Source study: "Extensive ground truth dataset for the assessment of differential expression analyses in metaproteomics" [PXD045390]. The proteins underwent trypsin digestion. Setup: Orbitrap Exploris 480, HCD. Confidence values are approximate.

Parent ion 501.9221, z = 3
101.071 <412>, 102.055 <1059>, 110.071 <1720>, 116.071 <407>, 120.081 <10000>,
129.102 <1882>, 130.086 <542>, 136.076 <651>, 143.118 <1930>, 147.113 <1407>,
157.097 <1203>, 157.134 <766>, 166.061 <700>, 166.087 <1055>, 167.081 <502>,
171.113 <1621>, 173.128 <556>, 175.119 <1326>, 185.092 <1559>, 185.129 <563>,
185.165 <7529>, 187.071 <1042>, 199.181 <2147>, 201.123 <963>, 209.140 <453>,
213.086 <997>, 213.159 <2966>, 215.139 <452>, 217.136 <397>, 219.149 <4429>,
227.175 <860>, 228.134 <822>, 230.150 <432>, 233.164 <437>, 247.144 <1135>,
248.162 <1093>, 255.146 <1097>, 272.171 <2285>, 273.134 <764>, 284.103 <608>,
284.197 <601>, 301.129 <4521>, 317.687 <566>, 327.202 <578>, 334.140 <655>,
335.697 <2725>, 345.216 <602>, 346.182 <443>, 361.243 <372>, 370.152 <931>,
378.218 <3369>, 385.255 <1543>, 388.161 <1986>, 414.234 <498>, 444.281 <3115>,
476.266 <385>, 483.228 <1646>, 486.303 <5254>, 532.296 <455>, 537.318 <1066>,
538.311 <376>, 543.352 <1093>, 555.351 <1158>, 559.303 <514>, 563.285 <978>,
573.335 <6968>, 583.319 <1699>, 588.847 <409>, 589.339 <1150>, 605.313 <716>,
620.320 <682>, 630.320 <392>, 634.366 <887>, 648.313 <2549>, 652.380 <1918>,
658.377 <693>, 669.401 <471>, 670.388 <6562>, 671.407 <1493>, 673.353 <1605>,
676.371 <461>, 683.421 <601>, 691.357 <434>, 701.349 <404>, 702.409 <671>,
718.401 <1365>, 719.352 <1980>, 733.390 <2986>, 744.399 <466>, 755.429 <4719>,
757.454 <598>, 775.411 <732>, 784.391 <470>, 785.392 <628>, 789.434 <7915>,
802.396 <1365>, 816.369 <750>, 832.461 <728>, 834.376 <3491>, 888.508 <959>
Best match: YHSIFADPSTLPR, 99%
PTMs: none; Calculated monoisotopic mass: 1502.7518 Da; Error: -4.9 ppm; Bonds covered: 10 of 12; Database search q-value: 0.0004; Measured neutral mass: 1502.744 Da
Assignments:
immonium H	110.071
immonium F	120.081
immonium Y	136.076
y1	175.119
y2-NH3	255.146
y2	272.171
a2	273.134
b2	301.129
int. FAD	334.140
y6^2+	335.697
b3-H2O	370.152
y3	385.255
b3	388.161
y4	486.303
y5	573.335
a5	620.320
b5	648.313
y6-H2O	652.380
y6	670.388
a6	691.357
b6	719.352
b7-H2O	816.369
b7	834.376
Probably co-isolated: VFPDVPVTK [z=2] - y1 147.113, b2 247.144, y2 248.162, y4 444.281, y5 543.352, y6 658.377, y7 755.429